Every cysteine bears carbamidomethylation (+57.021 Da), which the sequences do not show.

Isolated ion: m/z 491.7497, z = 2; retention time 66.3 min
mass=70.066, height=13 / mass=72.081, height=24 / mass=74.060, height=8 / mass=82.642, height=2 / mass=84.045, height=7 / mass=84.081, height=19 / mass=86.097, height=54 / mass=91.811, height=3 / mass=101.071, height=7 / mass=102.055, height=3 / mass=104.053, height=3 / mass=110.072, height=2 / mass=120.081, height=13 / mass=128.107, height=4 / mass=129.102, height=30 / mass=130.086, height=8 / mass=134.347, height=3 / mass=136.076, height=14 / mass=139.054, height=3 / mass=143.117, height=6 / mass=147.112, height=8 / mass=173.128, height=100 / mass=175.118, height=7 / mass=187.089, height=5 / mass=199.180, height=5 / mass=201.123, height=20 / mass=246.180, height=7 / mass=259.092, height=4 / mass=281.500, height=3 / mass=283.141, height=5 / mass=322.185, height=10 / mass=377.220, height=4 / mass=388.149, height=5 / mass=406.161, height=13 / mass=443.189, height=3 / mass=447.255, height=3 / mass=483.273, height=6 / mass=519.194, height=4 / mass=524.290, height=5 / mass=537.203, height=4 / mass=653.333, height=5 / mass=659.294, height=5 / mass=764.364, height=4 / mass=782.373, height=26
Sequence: TVEEFMVK
Assignment confidence: confident
Molecular formula: C44H71N9O14S
Share of listed intensity explained: 66%
Bonds covered: 6 of 7
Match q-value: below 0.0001
Protein: Stage V sporulation protein AF (BATR1942_09970, A0ABM5LYJ0)
Location: 220-227
Organism: Bacillus atrophaeus
Precursor neutral mass: 981.485 Da
Order not shown by the fragments: T1-V2
Assignments:
147.112 → y_1
246.180 → y_2
377.220 → y_3
524.290 → y_4
653.333 → y_5
782.373 → y_6
201.123 → b_2
129.102 → y_1-H2O
130.086 → y_1-NH3
764.364 → y_6-H2O
74.060 → a_1
173.128 → a_2
259.092 → internal EE
388.149 → internal EEF-H2O
406.161 → internal EEF
537.203 → internal EEFM
72.081 → immonium V
84.045 → immonium E-H2O
84.081 → immonium K-NH3
102.055 → immonium E
104.053 → immonium M
120.081 → immonium F

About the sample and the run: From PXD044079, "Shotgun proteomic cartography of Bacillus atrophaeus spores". Sample organism: Bacillus atrophaeus ATCC 9372. Conditions of this sample: strain: ATCC 9372; material: spores; extract: SDS-PAGE single band, trypsin digest. The proteins underwent trypsin digestion. The measurements were made on Q Exactive HF.